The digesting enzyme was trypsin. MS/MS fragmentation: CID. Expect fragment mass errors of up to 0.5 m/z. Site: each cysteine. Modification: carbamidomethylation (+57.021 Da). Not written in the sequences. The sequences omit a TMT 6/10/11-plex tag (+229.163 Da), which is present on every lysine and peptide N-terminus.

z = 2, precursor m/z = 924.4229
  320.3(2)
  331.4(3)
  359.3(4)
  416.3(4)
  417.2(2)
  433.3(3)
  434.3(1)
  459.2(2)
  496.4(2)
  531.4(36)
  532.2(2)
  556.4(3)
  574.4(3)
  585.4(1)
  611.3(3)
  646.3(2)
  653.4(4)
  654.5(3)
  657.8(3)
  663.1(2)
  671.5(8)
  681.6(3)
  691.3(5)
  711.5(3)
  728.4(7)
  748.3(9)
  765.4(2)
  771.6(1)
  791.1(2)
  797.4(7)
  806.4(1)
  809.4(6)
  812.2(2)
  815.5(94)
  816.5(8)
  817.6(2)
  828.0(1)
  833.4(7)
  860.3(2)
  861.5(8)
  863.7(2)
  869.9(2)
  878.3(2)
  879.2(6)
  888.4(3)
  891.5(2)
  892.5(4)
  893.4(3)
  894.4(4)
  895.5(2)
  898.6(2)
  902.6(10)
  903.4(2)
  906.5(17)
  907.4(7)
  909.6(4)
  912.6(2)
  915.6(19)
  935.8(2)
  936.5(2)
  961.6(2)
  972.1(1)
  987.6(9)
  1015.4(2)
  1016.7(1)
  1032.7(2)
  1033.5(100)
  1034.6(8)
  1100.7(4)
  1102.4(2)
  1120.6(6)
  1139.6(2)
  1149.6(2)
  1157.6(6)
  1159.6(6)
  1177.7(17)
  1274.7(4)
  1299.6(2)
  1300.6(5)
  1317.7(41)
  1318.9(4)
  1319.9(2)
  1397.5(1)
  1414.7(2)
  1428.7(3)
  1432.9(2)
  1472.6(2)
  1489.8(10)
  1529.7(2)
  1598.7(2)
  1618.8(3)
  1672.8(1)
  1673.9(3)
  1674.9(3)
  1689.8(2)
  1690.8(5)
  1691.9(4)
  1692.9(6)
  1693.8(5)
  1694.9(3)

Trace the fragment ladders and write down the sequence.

From precursor m/z 924.4229 and charge 2+, the neutral mass comes to 1846.831 Da.

y series, read from the C-terminus, beginning at water plus a proton (19.018):
y 574.4: +555.4 = an unresolved gap
y 671.5: +97.1 = P
y 728.4: +56.9 = G
y 815.5: +87.1 = S
y 987.6: +172.1 = a gap that may be A + T, or D + G (this step gives no order)
y 1100.7: +113.1 = L/I
y 1157.6: +56.9 = G
y 1317.7: +160.1 = C(+57.02)
y 1489.8: +172.1 = a gap that may be A + T, or D + G (this step gives no order)
Subtract the last y ion from the whole peptide (MH+): 358.0 = E with the terminal +229.16

Series: b; read from: N-terminus; start: a proton (1.007):
b1 359.3: +358.3 = E with the terminal +229.16
b2 416.3: +57.0 = G
b3 531.4: +115.1 = D
b4 691.3: +159.9 = C(+57.02)
b5 748.3: +57.0 = G
b6 861.5: +113.2 = L/I
b8 1033.5: +172.0 = a gap that may be A + T, or D + G (this step gives no order)
b9 1120.6: +87.1 = S
b10 1177.7: +57.1 = G
b11 1274.7: +97.0 = P
b13 1428.7: +154.0 = a gap that may be G + P (this step gives no order)
b14 1529.7: +101.0 = T
b16 1673.9: +144.2 = a gap that may be G + S (this step gives no order)
Subtract the last b ion from the whole peptide (MH+, less water): 155.9 = R

These steps get as far as EGDCGL<172.0>SGP<154.0>T<144.2>R, leaving the gaps open. Each L may be isoleucine.

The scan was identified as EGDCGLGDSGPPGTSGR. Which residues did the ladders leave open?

172.0: GD, 172.048 by calculation
154.0: PG, 154.074 by calculation
144.2: SG, 144.053 by calculation
The whole peptide comes to 1846.832 Da, against 1846.831 measured.

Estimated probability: 0.99
Fragment assignments:
| m/z | ion |
|---|---|
| 331.4 | a1 |
| 359.3 | b1 |
| 416.3 | b2 |
| 531.4 | b3 |
| 532.2 | b3 M+1 |
| 556.4 | y6-H2O |
| 574.4 | y6 |
| 653.4 | y7-H2O |
| 671.5 | y7 |
| 691.3 | b4 |
| 711.5 | y8-NH3 |
| 728.4 | y8 |
| 748.3 | b5 |
| 797.4 | y9-H2O |
| 815.5 | y9 |
| 816.5 | y9 M+1 |
| 833.4 | a6 |
| 861.5 | b6 |
| 915.6 | precursor-H2O++ |
| 987.6 | y11 |
| 1015.4 | b8-H2O |
| 1033.5 | b8 |
| 1034.6 | b8 M+1 |
| 1100.7 | y12 |
| 1120.6 | b9 |
| 1157.6 | y13 |
| 1159.6 | b10-H2O |
| 1177.7 | b10 |
| 1274.7 | b11 |
| 1300.6 | y14-NH3 |
| 1317.7 | y14 |
| 1428.7 | b13 |
| 1489.8 | y16 |
| 1529.7 | b14 |
| 1673.9 | b16 |
| 1674.9 | b16 M+1 |